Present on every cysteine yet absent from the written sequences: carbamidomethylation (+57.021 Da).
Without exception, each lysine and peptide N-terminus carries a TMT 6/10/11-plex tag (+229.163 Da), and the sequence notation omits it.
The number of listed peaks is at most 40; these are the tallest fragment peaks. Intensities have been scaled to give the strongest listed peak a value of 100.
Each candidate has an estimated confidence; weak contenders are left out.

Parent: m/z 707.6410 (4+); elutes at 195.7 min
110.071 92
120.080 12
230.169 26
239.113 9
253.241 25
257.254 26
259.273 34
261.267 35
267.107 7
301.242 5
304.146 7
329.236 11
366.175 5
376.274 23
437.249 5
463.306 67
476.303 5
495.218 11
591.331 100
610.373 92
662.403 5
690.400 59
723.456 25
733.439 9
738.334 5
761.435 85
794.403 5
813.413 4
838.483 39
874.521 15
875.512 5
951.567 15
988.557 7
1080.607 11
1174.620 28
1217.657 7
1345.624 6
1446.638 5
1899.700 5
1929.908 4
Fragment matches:
m/z 376.274: y1 +K
m/z 463.306: y2 +S
m/z 610.373: y3 +F
m/z 723.456: y4 +I
m/z 838.483: y5 +D
m/z 951.567: y6 +L
m/z 1080.607: y7 +E
m/z 1217.657: y8 +H
m/z 329.236: b1 +V
m/z 476.303: b2 +F
m/z 591.331: b3 +D
m/z 690.400: b4 +V
m/z 761.435: b5 +A
m/z 874.521: b6 +L
m/z 988.557: b7 +N
m/z 1174.620: b9 +GE
m/z 301.242: a1
m/z 662.403: a4
m/z 733.439: a5
m/z 239.113: internal-HT
m/z 267.107: internal-EH
m/z 366.175: internal-VHE
m/z 437.249: internal-HTVV
m/z 495.218: internal-HELD
m/z 110.071: immonium H
m/z 120.080: immonium F
m/z 230.169: tag ion
Assignment: VFDVALNGEHTVVHELDIFSK (very high)
Mods: only the fixed ones
Theoretical neutral mass: 2826.5322 Da
Precursor mass error: +1.0 ppm
Matched intensity: 82%
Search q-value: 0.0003
Protein: DNA endonuclease RBBP8 (MGAL_10B029839, A0A8B6EYW9)
Protein positions: 126-146
Protein's organism: Mytilus galloprovincialis
Neutral mass: 2826.535 Da
Residues the ladder does not order: G8-E9, H10-V13

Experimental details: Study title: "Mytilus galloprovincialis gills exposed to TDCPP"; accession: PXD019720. Organism(s): Mytilus galloprovincialis. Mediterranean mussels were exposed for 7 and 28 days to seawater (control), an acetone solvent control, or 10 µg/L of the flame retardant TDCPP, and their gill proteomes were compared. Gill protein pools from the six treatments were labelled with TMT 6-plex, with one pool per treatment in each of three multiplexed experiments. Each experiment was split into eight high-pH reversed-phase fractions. Sample conditions: run type: fraction series; material: gills; mixed conditions: control, solvent control (acetone) and TDCPP 10 µg/L at 7 and 28 days; extract: high pH reversed-phase peptide fraction; fraction: fraction 5. Enzyme: trypsin. Instrument of acquisition: LTQ Orbitrap Elite.